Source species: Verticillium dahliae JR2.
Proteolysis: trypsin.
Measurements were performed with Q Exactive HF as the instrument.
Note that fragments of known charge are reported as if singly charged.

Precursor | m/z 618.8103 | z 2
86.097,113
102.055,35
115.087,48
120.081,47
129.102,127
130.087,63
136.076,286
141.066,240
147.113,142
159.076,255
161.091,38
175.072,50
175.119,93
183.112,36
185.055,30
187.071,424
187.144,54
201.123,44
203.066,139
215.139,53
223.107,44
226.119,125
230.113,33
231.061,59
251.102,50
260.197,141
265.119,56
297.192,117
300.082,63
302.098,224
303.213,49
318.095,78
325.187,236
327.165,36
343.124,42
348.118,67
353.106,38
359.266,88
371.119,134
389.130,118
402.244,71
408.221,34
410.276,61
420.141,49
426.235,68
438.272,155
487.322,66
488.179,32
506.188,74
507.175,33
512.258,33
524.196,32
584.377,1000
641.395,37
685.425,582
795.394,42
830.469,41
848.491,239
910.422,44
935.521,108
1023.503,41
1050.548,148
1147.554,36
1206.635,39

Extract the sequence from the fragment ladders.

Precursor at m/z 618.8103 and 2+, hence neutral mass 1235.606 Da.

y series, C-terminal residue first, counted from water plus a proton (19.018):
y1 147.113: +128.095 = K
y2 260.197: +113.084 = L/I
y3 359.266: +99.069 = V
y? 487.322: +128.056 = maybe Q, or A + G; order not shown
y? 584.377: +97.055 = P
y? 685.425: +101.048 = T
y? 848.491: +163.066 = Y
y? 935.521: +87.030 = S
y? 1050.548: +115.027 = D
Subtract the last y ion from the whole peptide (MH+): 186.07 = maybe W, or A + D, or E + G; order not shown

With a proton (1.007) as the starting point, the b ladder from the N-terminus reads:
b? 187.071: +186.064 = maybe W, or A + D, or E + G; order not shown
b? 302.098: +115.027 = D
b? 389.130: +87.032 = S

From these steps alone: (186.064 Da)DSYTP(128.056 Da)VLK. Any L could be I.

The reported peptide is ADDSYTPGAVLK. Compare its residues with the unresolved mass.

AD accounts for the 186.064 gap (calc. 186.064).
GA accounts for the 128.056 gap (calc. 128.059).
The whole peptide comes to 1235.603 Da, against 1235.606 measured.

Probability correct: 99%
Peak annotations: 147.113: y1, 260.197: y2, 359.266: y3, 487.322: y5, 584.377: y6, 685.425: y7, 848.491: y8, 935.521: y9, 1050.548: y10, 187.071: b2, 302.098: b3, 389.130: b4, 129.102: y1-H2O, 130.087: y1-NH3, 1147.554: y11-H2O, 371.119: b4-H2O, 159.076: a2, 175.072: int(DS-CO), 185.055: int(DS-H2O), 203.066: int(DS), 223.107: int(SY-CO), 226.119: int(PGA), 231.061: int(DD), 251.102: int(SY), 265.119: int(YT), 300.082: int(DDS-H2O), 318.095: int(DDS), 325.187: int(PGAV), 327.165: int(TPGA), 438.272: int(PGAVL), 86.097: imm(L/I), 136.076: imm(Y)